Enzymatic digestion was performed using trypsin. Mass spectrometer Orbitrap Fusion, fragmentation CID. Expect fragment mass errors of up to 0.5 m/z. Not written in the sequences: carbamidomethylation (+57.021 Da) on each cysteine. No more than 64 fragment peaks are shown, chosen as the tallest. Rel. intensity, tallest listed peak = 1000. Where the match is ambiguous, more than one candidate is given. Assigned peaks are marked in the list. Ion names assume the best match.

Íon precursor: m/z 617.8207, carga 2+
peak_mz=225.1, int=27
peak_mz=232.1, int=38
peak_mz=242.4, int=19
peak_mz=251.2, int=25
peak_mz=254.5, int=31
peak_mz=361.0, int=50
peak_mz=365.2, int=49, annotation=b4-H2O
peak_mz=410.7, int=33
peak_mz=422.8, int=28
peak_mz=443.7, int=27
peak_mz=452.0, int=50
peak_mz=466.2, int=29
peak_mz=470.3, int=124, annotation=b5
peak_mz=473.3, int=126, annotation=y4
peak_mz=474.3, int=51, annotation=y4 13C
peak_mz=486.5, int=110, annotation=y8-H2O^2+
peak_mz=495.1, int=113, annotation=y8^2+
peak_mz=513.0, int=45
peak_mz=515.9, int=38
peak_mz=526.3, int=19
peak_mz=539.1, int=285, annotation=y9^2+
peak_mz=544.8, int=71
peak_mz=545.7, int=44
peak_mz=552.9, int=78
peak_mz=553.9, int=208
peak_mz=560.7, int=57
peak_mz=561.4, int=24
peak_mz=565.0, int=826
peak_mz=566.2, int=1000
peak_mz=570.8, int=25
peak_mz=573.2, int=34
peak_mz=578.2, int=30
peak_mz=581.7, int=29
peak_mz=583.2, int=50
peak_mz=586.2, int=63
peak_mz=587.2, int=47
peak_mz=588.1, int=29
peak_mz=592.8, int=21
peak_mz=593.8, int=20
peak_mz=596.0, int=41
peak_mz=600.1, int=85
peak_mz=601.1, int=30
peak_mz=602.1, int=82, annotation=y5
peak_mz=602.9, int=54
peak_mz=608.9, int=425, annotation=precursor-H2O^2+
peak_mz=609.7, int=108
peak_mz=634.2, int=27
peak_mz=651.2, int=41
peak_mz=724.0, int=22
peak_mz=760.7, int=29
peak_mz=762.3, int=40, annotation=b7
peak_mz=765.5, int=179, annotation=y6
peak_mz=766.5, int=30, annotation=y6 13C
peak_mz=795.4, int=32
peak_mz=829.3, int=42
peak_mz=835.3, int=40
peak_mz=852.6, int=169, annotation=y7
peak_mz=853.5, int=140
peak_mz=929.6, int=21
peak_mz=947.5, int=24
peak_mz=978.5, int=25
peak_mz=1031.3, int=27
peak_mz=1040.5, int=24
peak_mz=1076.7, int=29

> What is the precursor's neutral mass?
It is 1233.627 Da, since (m/z − 1.00728) × 2 gives that value.

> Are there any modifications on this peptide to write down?
No modification to report.

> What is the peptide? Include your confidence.
SASHSYEIRGK
Estimated confidence: 99%

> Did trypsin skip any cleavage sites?
1 missed, following R9.